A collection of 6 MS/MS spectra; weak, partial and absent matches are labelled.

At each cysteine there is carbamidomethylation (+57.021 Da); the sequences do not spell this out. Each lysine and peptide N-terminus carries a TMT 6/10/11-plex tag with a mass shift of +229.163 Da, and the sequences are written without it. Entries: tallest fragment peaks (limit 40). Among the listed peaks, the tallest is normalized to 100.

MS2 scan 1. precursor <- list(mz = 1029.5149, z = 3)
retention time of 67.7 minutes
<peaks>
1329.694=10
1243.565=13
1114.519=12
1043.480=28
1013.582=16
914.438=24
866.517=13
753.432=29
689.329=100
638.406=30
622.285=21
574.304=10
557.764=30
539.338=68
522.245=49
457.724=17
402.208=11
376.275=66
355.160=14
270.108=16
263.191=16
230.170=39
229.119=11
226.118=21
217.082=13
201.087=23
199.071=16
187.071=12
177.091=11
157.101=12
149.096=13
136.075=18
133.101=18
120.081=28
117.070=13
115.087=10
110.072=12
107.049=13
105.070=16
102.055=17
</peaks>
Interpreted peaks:
376.275 → y1
539.338 → y2
638.406 → y3
753.432 → y4
866.517 → y5
1013.582 → y6
574.304 → b3
689.329 → b4
914.438 → b6
1043.480 → b7
1114.519 → b8
1243.565 → b9
187.071 → internal DA
199.071 → internal ES-H2O
201.087 → internal EA
217.082 → internal ES
226.118 → internal PQ
229.119 → internal LD
355.160 → internal PQE
102.055 → Imm-E
120.081 → Imm-F
136.075 → Imm-Y
230.170 → intact tag
Candidate: TENDPQEAESELALDAEFLDVYK as its M+2 isotope 0.99
Modifications: only the fixed ones
Elemental formula: C130[13C]8H212N28[15N]2O49
Intensity explained: 68%
Bond coverage: 12 of 22
Taxon: Mus musculus
Measured neutral mass: 3085.523 Da (M+2 peak)
Order not fixed by the main ion series: T1-N3, P5-Q6, S10-E17

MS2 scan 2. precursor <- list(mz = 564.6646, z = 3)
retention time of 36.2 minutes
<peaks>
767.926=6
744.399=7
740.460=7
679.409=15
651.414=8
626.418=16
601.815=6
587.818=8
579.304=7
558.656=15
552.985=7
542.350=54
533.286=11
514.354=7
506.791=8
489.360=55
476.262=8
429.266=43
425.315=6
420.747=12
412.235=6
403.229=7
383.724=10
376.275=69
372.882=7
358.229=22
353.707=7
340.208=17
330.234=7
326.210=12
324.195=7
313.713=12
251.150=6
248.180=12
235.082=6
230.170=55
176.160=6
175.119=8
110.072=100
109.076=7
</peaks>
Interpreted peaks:
376.275 → y1
489.360 → y2
626.418 → y3
313.713 → y3++
740.460 → y4
506.791 → y7++
358.229 → b1
429.266 → b2
542.350 → b3
679.409 → b4
340.208 → b4++
383.724 → b5++
412.235 → b6++
476.262 → b7++
533.286 → b8++
601.815 → b9++
403.229 → b6-H2O++
330.234 → a1
514.354 → a3
651.414 → a4
558.656 → p-NH3+++
251.150 → internal LH
110.072 → Imm-H
230.170 → intact tag
Candidate: QALHSGQNHLK as its M+1 isotope 0.99
Modifications: only the fixed ones
Elemental formula: C68[13C]8H125N21[15N]2O20
Intensity explained: 82%
Bond coverage: 10 of 10
Taxon: Mus musculus
Measured neutral mass: 1690.972 Da (M+1 peak)
Order not fixed by the main ion series: none

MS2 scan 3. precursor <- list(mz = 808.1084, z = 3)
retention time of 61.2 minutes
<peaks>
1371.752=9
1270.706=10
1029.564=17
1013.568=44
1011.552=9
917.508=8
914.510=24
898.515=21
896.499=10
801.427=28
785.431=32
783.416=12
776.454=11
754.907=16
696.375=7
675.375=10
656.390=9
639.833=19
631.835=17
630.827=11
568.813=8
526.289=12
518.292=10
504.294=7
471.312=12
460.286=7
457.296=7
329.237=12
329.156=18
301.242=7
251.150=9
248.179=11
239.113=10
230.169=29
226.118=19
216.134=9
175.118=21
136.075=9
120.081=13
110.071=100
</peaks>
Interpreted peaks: -
Candidate: none found
Measured neutral mass: 2421.303 Da

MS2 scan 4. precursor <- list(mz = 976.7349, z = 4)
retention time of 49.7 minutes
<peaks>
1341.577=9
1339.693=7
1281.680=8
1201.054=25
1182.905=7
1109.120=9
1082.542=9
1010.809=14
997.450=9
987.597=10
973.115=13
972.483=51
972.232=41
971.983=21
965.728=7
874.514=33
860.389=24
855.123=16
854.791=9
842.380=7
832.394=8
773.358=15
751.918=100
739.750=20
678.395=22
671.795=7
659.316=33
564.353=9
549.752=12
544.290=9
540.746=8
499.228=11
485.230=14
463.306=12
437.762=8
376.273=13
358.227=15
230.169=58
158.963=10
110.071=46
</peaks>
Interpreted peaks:
376.273 → y1
463.306 → y2
564.353 → y3
678.395 → y4
874.514 → y6
437.762 → y6++
987.597 → y7
751.918 → y11++
1109.120 → y15++
739.750 → y15+++
1281.680 → y18++
854.791 → y18+++
358.227 → b1
544.290 → b3
659.316 → b4
773.358 → b5
860.389 → b6
997.450 → b7
499.228 → b7++
549.752 → b8++
1341.577 → b10
1201.054 → b17++
842.380 → b6-H2O
540.746 → b8-H2O++
832.394 → a6
971.983 → p-H2O++++
972.232 → p-NH3++++
110.071 → Imm-H
230.169 → intact tag
855.123 → y18+++ 13C
972.483 → p-NH3++++ 13C
Candidate: QGEDNSHTQDTEDLEKDTREELPVNTSK as its M+1 isotope 0.98
Modifications: only the fixed ones
Elemental formula: C153[13C]12H267N42[15N]3O63
Intensity explained: 88%
Bond coverage: 16 of 27
Taxon: Mus musculus
Measured neutral mass: 3902.910 Da (M+1 peak)
Order not fixed by the main ion series: G2-E3, Q9-D10, T11-D13, L14-D17, T18-E21, P23-V24

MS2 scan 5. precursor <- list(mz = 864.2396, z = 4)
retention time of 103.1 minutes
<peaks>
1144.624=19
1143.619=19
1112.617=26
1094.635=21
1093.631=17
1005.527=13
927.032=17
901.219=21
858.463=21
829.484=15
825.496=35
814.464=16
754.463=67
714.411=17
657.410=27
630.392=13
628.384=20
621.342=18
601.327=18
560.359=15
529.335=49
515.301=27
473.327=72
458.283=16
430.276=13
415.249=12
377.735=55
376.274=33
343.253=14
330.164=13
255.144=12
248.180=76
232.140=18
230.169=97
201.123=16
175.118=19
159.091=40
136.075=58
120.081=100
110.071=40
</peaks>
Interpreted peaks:
175.118 → y1
1093.631 → y11
343.253 → b1
515.301 → b3
628.384 → b4
814.464 → b5
1143.619 → b8
255.144 → y2-NH3
159.091 → Imm-W
230.169 → intact tag
1094.635 → y11 13C
1144.624 → b8 13C
Candidate: LGDLWTLDIETLTWNKPSLSGVAPLPR as its M+3 isotope 0.80 / LGDLWTLDIETLTWN(deam)KPSLSGVAPLPR as its M+2 isotope 0.10
The extra dalton could be deamidation or an isotope peak.
Taxon: Mus musculus
Measured neutral mass: 3452.929 Da (M+3 peak)

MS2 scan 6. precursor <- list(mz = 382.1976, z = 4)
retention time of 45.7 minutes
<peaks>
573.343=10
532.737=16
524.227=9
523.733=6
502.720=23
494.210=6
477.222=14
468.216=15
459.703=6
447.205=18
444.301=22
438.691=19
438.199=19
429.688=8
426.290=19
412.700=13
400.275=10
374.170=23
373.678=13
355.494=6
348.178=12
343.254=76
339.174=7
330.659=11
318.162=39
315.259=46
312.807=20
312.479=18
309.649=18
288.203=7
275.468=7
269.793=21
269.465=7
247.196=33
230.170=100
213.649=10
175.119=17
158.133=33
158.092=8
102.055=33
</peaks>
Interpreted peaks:
175.119 → y1
288.203 → y2
412.700 → y6++
477.222 → y7++
343.254 → b1
444.301 → b2
573.343 → b3
158.092 → y1-NH3
468.216 → y7-H2O++
532.737 → y8-H2O++
426.290 → b2-H2O
315.259 → a1
102.055 → Imm-E
230.170 → intact tag
Candidate: ITEEEQLQLR, carrying a calcium ion in place of two protons (+37.947 Da) at an undetermined site 0.90
Taxon: Mus musculus
Measured neutral mass: 1524.761 Da

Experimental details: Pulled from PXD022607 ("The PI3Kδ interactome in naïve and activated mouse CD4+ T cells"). Species: Mus musculus. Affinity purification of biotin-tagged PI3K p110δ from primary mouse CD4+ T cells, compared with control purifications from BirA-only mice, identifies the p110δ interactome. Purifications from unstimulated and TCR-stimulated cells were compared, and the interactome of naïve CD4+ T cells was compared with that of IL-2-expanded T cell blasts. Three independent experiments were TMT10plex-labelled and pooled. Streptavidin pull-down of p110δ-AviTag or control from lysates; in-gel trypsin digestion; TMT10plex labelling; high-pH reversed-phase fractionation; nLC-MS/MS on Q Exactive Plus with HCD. Sample conditions: material: CD4+ T cell blasts; extract: streptavidin affinity purification; mixed: p110δ-AviTag vs control pull-down, unstimulated vs TCR-stimulated. Digestion of the proteins employed trypsin. Setup: Q Exactive Plus, HCD.